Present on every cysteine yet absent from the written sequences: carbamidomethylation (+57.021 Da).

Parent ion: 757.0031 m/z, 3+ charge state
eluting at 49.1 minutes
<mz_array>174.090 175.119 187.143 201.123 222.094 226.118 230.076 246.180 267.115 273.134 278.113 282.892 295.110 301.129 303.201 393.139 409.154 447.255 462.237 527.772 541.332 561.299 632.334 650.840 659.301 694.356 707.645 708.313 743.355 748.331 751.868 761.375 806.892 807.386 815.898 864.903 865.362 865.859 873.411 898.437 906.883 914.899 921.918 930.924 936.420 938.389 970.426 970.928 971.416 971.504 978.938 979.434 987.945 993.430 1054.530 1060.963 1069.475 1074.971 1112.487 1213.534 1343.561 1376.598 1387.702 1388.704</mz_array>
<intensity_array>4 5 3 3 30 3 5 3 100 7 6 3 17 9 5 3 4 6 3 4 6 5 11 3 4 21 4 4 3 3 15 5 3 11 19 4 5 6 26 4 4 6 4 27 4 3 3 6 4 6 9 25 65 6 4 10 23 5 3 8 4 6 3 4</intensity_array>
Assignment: MYNDDQDSFVRHEANGSGVK
How sure: near certain, 99%
Modifications: none
Formula: C94H141N29O35S
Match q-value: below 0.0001
Measured neutral mass: 2267.987 Da
Fragment ions: 230.076 [int(ND)], 246.180 [y2], 267.115 [a2], 278.113 [int(YN)], 295.110 [b2], 303.201 [y3], 393.139 [int(YND)], 409.154 [b3], 447.255 [y5], 527.772 [y10²⁺], 561.299 [y6], 632.334 [y7], 650.840 [y12²⁺], 694.356 [y13²⁺], 751.868 [y14²⁺], 761.375 [y8], 806.892 [y15-H2O²⁺], 807.386 [y15-NH3²⁺], 815.898 [y15²⁺], 864.903 [y16-NH3²⁺], 873.411 [y16²⁺], 898.437 [y9], 921.918 [y17-H2O²⁺], 930.924 [y17²⁺], 978.938 [y18-H2O²⁺], 979.434 [y18-NH3²⁺], 987.945 [y18²⁺], 1054.530 [y10], 1060.963 [y19-NH3²⁺], 1069.475 [y19²⁺], 1387.702 [y13], 1388.704 [y13 isotope]

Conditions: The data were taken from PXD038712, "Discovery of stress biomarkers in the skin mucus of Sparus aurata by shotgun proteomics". Sampled organism(s): Sparus aurata. Conditions of this sample: material: skin mucus; treatment: hypoxia. enzyme=trypsin. Source instrument: Q Exactive.